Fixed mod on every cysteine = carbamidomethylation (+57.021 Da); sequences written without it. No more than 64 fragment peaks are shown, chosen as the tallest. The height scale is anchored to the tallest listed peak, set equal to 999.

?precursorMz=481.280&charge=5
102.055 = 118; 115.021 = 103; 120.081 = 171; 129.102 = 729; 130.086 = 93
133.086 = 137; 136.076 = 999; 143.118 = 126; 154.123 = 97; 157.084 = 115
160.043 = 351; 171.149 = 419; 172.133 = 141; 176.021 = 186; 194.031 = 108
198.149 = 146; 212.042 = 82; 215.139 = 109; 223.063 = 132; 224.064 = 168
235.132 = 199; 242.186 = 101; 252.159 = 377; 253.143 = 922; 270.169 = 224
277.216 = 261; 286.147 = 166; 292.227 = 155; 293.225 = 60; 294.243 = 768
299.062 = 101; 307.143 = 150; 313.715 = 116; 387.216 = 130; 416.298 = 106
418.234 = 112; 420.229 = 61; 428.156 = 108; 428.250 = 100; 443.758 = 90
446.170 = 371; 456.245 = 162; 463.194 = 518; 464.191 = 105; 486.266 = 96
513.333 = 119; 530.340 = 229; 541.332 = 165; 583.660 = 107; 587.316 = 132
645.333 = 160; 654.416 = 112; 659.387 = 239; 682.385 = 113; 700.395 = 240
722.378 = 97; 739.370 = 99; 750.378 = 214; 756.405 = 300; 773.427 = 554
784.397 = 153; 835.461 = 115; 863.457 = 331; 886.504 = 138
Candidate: IKLEGIITRVETYLNENLRK - 90%
Modified residues: none | Calculated mass: 2401.3693 Da | Taxon: Homo sapiens | Observed mass: 2401.364 Da | Order not fixed by the main ion series: I1-K2, L3-G5, I7-Y13, L18-K20
Identified fragments: y3 +LRK at 416.298, y4 +N at 530.340, y5 +E at 659.387, y6 +N at 773.427, y6(2+) at 387.216, y7 +L at 886.504, y7(2+) at 443.758, y14(3+) at 583.660, b2 +IK at 242.186, b5 +LEG at 541.332, b6 +I at 654.416, y1-H2O at 129.102, y1-NH3 at 130.086, y6-NH3 at 756.405, KLEG internal at 428.250, TRVE internal at 486.266, imm E at 102.055, imm Y at 136.076

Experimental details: The biological source of the sample is Homo sapiens. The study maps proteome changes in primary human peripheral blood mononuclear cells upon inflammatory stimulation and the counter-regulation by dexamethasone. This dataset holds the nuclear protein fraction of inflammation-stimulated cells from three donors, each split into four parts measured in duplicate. Recorded for this sample: material: peripheral blood mononuclear cells; treatment: inflammatory stimulation; extract: nuclear proteins; method: Q Exactive LC-MS/MS. Cleavage enzyme: trypsin. The experiment used HCD for fragmentation.